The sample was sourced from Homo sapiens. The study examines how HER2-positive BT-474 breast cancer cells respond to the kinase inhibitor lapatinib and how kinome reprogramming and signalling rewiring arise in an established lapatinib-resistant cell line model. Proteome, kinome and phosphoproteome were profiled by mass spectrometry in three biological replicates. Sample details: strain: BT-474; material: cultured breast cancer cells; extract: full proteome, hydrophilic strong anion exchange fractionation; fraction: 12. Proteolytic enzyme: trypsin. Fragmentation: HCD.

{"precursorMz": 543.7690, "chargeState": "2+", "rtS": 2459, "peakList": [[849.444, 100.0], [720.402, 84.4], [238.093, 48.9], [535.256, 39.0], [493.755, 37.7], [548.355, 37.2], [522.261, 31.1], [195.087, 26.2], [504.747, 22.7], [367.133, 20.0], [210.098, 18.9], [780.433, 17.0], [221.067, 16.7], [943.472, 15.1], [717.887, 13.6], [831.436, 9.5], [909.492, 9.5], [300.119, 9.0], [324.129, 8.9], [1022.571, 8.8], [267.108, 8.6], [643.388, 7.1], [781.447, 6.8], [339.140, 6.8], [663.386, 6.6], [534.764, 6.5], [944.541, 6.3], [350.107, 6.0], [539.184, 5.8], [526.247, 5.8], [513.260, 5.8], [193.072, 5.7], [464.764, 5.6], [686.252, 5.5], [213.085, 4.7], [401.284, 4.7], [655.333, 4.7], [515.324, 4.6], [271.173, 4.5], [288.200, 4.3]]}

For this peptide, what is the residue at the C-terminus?
Arginine [R].

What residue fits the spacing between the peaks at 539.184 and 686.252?
The spacing comes out at 147.068. That corresponds to phenylalanine (F), residue mass 147.068.

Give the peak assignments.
{"210.098": "a2", "238.093": "b2", "267.108": "int(HE)", "271.173": "y2-NH3", "288.200": "y2", "324.129": "int(HEG)", "339.140": "a3", "367.133": "b3", "401.284": "y3", "493.755": "y8 2+", "534.764": "precursor-H2O 2+", "535.256": "precursor-NH3 2+", "539.184": "b5", "548.355": "y4", "663.386": "y5", "686.252": "b6", "720.402": "y6", "831.436": "y7-H2O", "849.444": "y7"}

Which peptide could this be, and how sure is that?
{"(carb)-GHEGDFLIR": "99%"}